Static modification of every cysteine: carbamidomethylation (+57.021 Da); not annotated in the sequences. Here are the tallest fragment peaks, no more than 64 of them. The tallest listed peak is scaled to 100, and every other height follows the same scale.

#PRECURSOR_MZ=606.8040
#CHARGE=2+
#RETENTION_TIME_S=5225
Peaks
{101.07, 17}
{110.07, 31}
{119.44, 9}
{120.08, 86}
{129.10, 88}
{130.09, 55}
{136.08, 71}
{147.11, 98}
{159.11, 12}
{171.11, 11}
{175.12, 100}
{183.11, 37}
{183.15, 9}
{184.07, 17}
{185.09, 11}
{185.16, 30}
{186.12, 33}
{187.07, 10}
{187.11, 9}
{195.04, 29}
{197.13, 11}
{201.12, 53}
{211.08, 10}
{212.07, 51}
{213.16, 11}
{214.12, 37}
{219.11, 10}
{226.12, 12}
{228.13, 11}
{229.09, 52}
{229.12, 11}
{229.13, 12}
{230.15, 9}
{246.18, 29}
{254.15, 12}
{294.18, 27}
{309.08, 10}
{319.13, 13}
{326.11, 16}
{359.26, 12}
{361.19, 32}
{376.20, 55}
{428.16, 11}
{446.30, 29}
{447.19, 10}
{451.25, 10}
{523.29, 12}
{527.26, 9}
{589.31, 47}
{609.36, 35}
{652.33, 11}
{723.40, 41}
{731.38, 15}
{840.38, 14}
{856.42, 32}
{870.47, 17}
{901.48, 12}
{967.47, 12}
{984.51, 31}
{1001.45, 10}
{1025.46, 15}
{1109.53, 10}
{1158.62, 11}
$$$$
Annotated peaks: y1 147.11; y2 246.18; y3 359.26; y4 446.30; y5 609.36; y6 723.40; y7 870.47; y8 984.51; b2 229.09; y1-H2O 129.10; y1-NH3 130.09; b2-H2O 211.08; b2-NH3 212.07; b3-NH3 326.11; imm. F 120.08; imm. Y 136.08
Suggested sequence: NNNFNYSLVK
Match probability: 99%
Other possibilities: nothing close
PTMs: none
Chemical formula: C54H81N15O17
Theoretical neutral mass: 1211.5935 Da
Neutral mass: 1211.593 Da
Order taken from the database: none

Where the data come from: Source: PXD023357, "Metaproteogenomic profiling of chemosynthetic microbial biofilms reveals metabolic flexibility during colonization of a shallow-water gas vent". The sample: organism: microbial mat metagenome (Epsilon- and Gammaproteobacteria); material: filamentous microbial biofilm; setting: shallow-water marine gas vent, about 3 m depth; extract: total protein, Laemmli buffer and urea, in-gel trypsin digest; method: label-free nanoLC-MS/MS, C18, Q Exactive HF, data-dependent acquisition. Cleaved with trypsin.